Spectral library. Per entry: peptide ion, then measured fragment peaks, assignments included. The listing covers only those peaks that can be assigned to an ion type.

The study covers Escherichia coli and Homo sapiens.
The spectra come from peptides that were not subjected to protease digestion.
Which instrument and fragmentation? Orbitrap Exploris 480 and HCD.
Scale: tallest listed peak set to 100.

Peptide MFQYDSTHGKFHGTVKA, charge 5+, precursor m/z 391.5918
110.071	24	immonium H
120.081	48	immonium F
136.076	100	immonium Y
201.123	7	y2-17
218.150	16	y2
251.121	36	a2
279.118	19	b2
306.677	4	y6^2+
361.201	18	y10^3+
394.883	11	y11^3+
407.175	26	b3
423.896	38	y12^3+
462.237	30	y13^3+
470.255	5	internal HGKF
472.768	16	y9^2+
475.289	13	y5
541.300	18	y10^2+
591.823	5	y11^2+
Estimated confidence: very strong

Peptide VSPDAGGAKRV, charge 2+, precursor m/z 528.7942
157.097	2	internal SP-28
159.113	14	a2
185.092	6	internal SP
187.108	11	b2
213.087	16	internal PD
274.187	2	y2
284.124	6	internal PDA
300.120	3	internal SPD
329.703	14	y7^2+
371.156	2	internal SPDA
402.284	2	y3
426.738	5	y9-18^2+
435.743	100	y9^2+
470.256	2	b10^2+
473.320	2	y4
479.259	28	y10^2+
587.363	20	y6
658.399	29	y7
755.417	1	y8-18
773.426	26	y8
853.460	1	y9-17
870.479	33	y9
957.511	3	y10
Estimated confidence: very strong

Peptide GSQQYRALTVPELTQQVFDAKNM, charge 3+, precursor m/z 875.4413
120.081	25	immonium F
136.076	35	immonium Y
150.058	7	y1
247.076	7	y2-17
264.101	14	y2
340.188	18	internal PEL
358.173	6	internal TQQ
392.197	19	y3
441.235	9	internal PELT
463.235	13	y4
494.254	8	b9-18^2+
503.260	5	b9^2+
543.789	6	b10-18^2+
569.293	9	internal PELTQ
578.259	13	y5
697.354	16	internal PELTQQ
720.339	6	b6
725.328	21	y6
760.877	11	y13^2+
791.376	7	b7
824.401	14	y7
904.464	13	b8
935.435	8	y8-17
952.465	10	y8
977.514	5	a9
987.504	19	b9-18
1005.516	29	b9
1076.585	34	a10
1080.513	5	y9
1086.571	5	b10-18
1104.582	100	b10
1181.568	12	y10
1294.648	5	y11
1330.676	13	b12
1443.756	7	b13
1520.742	15	y13
Estimated confidence: very strong

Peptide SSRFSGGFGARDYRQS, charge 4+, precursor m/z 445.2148
112.087	5	immonium R-17
120.081	95	immonium F
136.076	16	immonium Y
147.077	7	a2
217.082	73	y2-17
331.172	16	b3
400.196	9	internal GARD
448.227	7	y7^2+
468.224	6	y8-17^2+
476.734	100	y8^2+
535.263	38	y14^3+
550.267	38	y9^2+
553.274	29	y4
558.276	8	b15^3+
564.274	85	y15^3+
569.767	10	y10-18^2+
578.776	36	y10^2+
607.287	67	y11^2+
622.294	7	b6
650.809	14	y12^2+
651.309	22	y12^2+ isotope
661.307	12	b7-18
668.288	4	y5
679.312	31	b7
935.440	8	y8-17
Estimated confidence: very strong

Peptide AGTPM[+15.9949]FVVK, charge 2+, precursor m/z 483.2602
120.081	28	immonium F
129.066	8	b2
129.102	100	y1-18
130.087	10	y1-17
147.113	18	y1
202.121	4	a3
212.104	6	b3-18
230.113	13	b3
246.182	8	y2
336.707	10	y6-64^2+
368.707	34	y6^2+
392.165	7	internal PM[+15.9949]F
410.227	12	y7-18^2+
419.234	4	y7^2+
438.736	13	y8-18^2+
491.230	12	internal PM[+15.9949]FV
492.320	6	y4
590.303	9	internal PM[+15.9949]FVV
639.354	9	y5
672.407	32	y6-64
702.323	5	b7-18
736.407	49	y6
837.456	4	y7
894.478	4	y8
Estimated confidence: very strong

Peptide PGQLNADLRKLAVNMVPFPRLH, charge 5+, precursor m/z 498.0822
110.071	5	immonium H
120.081	5	immonium F
127.086	3	a2
143.118	3	internal AV-28
155.081	5	b2
156.076	7	y1
171.113	2	internal AV
186.087	10	internal GQ
197.129	2	internal VP
203.121	5	internal MV-28
214.119	2	internal VN
217.134	15	internal PF-28
218.096	6	internal NM-28
231.116	2	internal MV
245.128	7	internal PF
246.091	10	internal NM
254.160	2	internal PR
255.146	2	a3
261.662	6	y4^2+
283.140	14	b3
299.172	2	internal GQL
345.159	8	internal VNM
368.229	3	a4
383.721	28	y6^2+
396.227	5	b4
425.259	2	y3
433.258	5	y7^2+
493.236	2	b5-17
494.678	3	prec-17^5+
494.878	2	prec-17^5+ isotope
505.292	3	y4-17
510.273	5	b5
522.315	58	y4
541.301	4	b15^3+
541.632	5	b15^3+ isotope
547.313	3	b10^2+
574.323	2	b16^3+
603.850	2	b11^2+
611.367	3	internal PFPRL
630.862	2	b12-17^2+
639.370	7	b12^2+
669.384	10	y5
688.900	6	b13^2+
696.330	15	b7
737.417	2	b14-17^2+
745.923	5	b14^2+
749.413	2	y6-17
766.436	100	y6
802.929	2	b15-17^2+
811.448	5	b15^2+
811.946	5	b15^2+ isotope
865.506	4	y7
996.560	2	y8
Estimated confidence: very strong